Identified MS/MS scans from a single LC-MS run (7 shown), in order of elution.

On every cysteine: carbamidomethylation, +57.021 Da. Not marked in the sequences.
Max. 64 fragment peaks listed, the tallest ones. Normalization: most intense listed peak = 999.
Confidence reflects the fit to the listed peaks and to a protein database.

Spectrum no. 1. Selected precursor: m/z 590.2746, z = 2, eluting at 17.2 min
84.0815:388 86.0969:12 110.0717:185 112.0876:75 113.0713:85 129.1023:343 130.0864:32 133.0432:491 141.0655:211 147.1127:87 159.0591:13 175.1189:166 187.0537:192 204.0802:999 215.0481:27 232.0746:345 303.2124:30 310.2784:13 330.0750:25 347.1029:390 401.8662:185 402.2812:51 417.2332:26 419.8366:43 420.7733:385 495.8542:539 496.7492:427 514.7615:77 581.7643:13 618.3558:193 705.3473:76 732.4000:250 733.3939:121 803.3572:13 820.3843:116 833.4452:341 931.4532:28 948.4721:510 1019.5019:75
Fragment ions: 147.11 is y_1 | 303.21 is y_2 | 402.28 is y_3 | 618.36 is y_5 | 732.40 is y_6 | 833.45 is y_7 | 948.47 is y_8 | 1019.50 is y_9 | 232.07 is b_2 | 347.10 is b_3 | 129.10 is y_1-H2O | 130.09 is y_1-NH3 | 931.45 is y_8-NH3 | 133.04 is a_1 | 204.08 is a_2 | 581.76 is precursor-NH3^2 | 84.08 is K-NH3 immonium | 112.09 is R-NH3 immonium
Possible sequences:
1. CADTNSEVRK	99%
Modified residues: only the fixed ones
Measured neutral mass: 1178.535 Da

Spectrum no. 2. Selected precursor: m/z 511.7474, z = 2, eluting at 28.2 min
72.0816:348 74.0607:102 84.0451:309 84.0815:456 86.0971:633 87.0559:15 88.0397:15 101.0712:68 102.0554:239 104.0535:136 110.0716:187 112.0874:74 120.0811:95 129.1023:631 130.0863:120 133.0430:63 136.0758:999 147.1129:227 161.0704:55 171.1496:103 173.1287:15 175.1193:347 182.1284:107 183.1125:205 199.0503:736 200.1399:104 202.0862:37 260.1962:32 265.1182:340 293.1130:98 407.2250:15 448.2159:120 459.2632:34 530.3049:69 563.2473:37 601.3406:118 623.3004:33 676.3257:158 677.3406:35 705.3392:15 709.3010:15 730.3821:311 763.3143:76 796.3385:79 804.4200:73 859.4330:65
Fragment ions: 175.12 is y_1 | 459.26 is y_4 | 530.30 is y_5 | 601.34 is y_6 | 730.38 is y_7 | 859.43 is y_8 | 293.11 is b_2 | 265.12 is a_2 | 72.08 is V immonium | 84.05 is E-H2O immonium | 87.06 is N immonium | 102.06 is E immonium | 112.09 is R-NH3 immonium | 136.08 is Y immonium
Possible sequences:
1. YEEAANVAR	99%
Modified residues: none
Measured neutral mass: 1021.480 Da

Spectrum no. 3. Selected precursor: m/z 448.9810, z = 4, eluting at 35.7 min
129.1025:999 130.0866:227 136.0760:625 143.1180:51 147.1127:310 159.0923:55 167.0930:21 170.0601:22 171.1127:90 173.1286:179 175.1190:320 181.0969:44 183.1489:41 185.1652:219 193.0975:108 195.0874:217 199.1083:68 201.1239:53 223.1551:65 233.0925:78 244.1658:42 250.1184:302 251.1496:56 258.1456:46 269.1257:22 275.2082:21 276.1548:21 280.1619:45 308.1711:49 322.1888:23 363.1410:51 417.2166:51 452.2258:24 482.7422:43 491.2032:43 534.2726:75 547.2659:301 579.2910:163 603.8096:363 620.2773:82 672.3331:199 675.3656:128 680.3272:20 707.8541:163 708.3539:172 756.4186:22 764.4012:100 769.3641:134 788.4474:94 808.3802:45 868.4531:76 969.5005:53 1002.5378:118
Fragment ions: 175.12 is y_1 | 452.23 is y_3 | 276.15 is y_4^2 | 808.38 is y_6 | 482.74 is y_7^2 | 547.27 is y_8^2 | 603.81 is y_9^2 | 672.33 is y_10^2 | 707.85 is y_11^2 | 764.40 is y_12^2 | 534.27 is y_4-NH3 | 308.17 is GHL internal | 322.19 is HLA internal | 136.08 is Y immonium | 708.35 is y_11^2 13C
Possible sequences:
1. AGHLAHLERPCVYNR	99%
Modified residues: only the fixed ones
Measured neutral mass: 1791.895 Da

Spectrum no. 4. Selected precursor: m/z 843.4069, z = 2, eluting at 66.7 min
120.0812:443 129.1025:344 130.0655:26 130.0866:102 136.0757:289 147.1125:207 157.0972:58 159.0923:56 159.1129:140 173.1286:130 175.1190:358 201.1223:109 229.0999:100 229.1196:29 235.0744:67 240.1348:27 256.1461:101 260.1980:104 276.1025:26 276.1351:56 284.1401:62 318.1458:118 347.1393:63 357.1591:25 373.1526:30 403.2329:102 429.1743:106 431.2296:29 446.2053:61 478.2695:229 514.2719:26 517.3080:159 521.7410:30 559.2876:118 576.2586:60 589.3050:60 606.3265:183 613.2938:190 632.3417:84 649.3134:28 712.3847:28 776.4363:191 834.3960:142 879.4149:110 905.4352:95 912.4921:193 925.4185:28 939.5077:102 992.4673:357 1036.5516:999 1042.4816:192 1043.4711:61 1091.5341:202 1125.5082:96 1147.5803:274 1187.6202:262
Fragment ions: 147.11 is y_1 | 260.20 is y_2 | 478.27 is y_4 | 606.33 is y_5 | 776.44 is y_7 | 939.51 is y_8 | 1036.55 is y_9 | 157.10 is b_2 | 130.09 is y_1-NH3 | 589.31 is y_5-NH3 | 1147.58 is y_10-NH3 | 357.16 is b_4-H2O | 129.10 is a_2 | 834.40 is precursor-H2O^2 | 235.07 is SM[+15.9949] internal | 276.10 is M[+15.9949]Q internal | 318.15 is PYG internal | 347.14 is QSM internal | 373.15 is M[+15.9949]QP internal | 431.23 is PYGI internal | 446.21 is QPYG internal | 559.29 is PYGIQ internal | 136.08 is Y immonium
Possible sequences:
1. VGMSM[+15.9949]QPYGIQSMLK	85%
2. VGM[+15.9949]SMQPYGIQSMLK	15%
Modified residues: oxidation on M5
Measured neutral mass: 1684.799 Da

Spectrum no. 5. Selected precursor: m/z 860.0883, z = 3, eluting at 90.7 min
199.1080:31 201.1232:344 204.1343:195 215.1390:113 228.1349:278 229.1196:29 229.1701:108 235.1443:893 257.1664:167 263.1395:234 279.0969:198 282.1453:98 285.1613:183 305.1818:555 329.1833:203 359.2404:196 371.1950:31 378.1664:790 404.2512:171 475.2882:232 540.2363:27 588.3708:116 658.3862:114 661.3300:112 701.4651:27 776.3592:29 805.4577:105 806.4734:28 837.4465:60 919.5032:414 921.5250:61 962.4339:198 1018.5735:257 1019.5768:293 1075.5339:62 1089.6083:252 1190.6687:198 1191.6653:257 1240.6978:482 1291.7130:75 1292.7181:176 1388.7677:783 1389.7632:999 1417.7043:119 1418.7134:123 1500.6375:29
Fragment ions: 204.13 is y_2 | 305.18 is y_3 | 404.25 is y_4 | 475.29 is y_5 | 588.37 is y_6 | 1240.70 is y_13 | 263.14 is b_2 | 378.17 is b_3 | 235.14 is a_2
Possible sequences:
1. VYDISTFMDEHPGGDNVLLAVTGK	90%
Modified residues: none
Measured neutral mass: 2577.243 Da
Looks chimeric with: GGLTPTTAVNFALDIAR/2 at m/z 858.97, with 228.13 is b_3 | 329.18 is b_4 | 359.24 is y_3 | 658.39 is y_6 | 805.46 is y_7 | 919.50 is y_8 | 1018.57 is y_9 | 1089.61 is y_10

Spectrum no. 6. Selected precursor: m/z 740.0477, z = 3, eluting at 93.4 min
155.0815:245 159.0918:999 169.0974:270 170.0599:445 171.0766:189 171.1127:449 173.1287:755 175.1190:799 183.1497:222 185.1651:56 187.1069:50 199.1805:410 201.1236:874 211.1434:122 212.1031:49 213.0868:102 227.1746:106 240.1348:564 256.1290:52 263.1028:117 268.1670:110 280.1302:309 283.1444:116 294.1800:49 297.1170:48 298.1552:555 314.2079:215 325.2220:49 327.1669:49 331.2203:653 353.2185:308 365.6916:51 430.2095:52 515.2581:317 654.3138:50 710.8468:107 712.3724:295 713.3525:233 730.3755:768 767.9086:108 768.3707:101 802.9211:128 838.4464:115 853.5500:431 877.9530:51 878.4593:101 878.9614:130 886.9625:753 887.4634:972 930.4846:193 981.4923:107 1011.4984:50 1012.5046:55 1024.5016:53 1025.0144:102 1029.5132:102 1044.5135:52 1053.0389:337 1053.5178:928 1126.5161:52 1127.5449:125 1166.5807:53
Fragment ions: 175.12 is y_1 | 331.22 is y_2 | 730.38 is y_5 | 365.69 is y_5^2 | 1029.51 is y_8 | 515.26 is y_8^2 | 654.31 is y_10^2 | 710.85 is y_11^2 | 802.92 is y_13^2 | 838.45 is y_14^2 | 930.48 is y_16^2 | 1024.50 is y_18^2 | 1053.04 is y_19^2 | 171.11 is b_2 | 886.96 is b_17^2 | 712.37 is y_5-H2O | 713.35 is y_5-NH3 | 1011.50 is y_8-H2O | 1012.50 is y_8-NH3 | 1127.54 is y_9-NH3 | 878.46 is y_15-NH3^2 | 1044.51 is y_19-NH3^2 | 240.13 is b_3-H2O | 877.95 is b_17-H2O^2 | 256.13 is SPA internal | 327.17 is SPAA internal | 353.22 is PAAL internal | 878.96 is y_15-NH3^2 13C | 887.46 is b_17^2 13C
Possible sequences:
1. IGSTSPAALLYDALDHFDRR	99%
Modified residues: none
Measured neutral mass: 2217.121 Da

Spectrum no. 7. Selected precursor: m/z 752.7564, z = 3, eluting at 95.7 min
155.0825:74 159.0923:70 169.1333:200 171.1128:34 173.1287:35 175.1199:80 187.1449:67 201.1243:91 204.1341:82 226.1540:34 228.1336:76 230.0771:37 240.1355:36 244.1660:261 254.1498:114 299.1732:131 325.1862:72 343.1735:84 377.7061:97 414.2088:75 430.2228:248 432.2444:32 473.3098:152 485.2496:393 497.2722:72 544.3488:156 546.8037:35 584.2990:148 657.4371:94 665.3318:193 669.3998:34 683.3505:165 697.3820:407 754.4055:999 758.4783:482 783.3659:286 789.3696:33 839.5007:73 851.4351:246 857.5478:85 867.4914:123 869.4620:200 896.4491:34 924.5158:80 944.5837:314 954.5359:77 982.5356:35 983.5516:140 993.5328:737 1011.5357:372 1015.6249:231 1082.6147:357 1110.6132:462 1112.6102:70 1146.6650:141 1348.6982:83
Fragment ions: 473.31 is y_4 | 544.35 is y_5 | 657.44 is y_6 | 758.48 is y_7 | 857.55 is y_8 | 944.58 is y_9 | 1015.62 is y_10 | 1146.67 is y_11 | 430.22 is b_3 | 584.30 is b_5 | 697.38 is b_6 | 754.41 is b_7 | 377.71 is b_7^2 | 867.49 is b_8 | 924.52 is b_9 | 1011.54 is b_10 | 1110.61 is b_11 | 993.53 is b_10-H2O | 497.27 is b_10-H2O^2 | 546.80 is b_11-H2O^2 | 839.50 is a_8 | 983.55 is a_10 | 1082.61 is a_11 | 155.08 is PG internal | 171.11 is GI internal | 173.13 is VT-CO internal | 201.12 is VT internal | 228.13 is NL internal | 299.17 is LAN internal | 325.19 is PGIG internal
Possible sequences:
1. RLCPGIGLGSVMASVTLANLVK	99%
Modified residues: only the fixed ones
Measured neutral mass: 2255.247 Da

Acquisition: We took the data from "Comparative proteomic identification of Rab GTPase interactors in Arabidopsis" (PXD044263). The sample under study is from Arabidopsis thaliana. Experimental condition: strain: Col-0; material: roots; treatment: naphthyl acetic acid; dose: 5 µM; time: 3 days after treatment (17 days growth); medium: 0.3x Murashige and Skoog, 1% sucrose, liquid; extract: anti-GFP co-immunoprecipitation of crosslinked microsomes. Proteins were subjected to digestion with trypsin. Instrument = Q Exactive.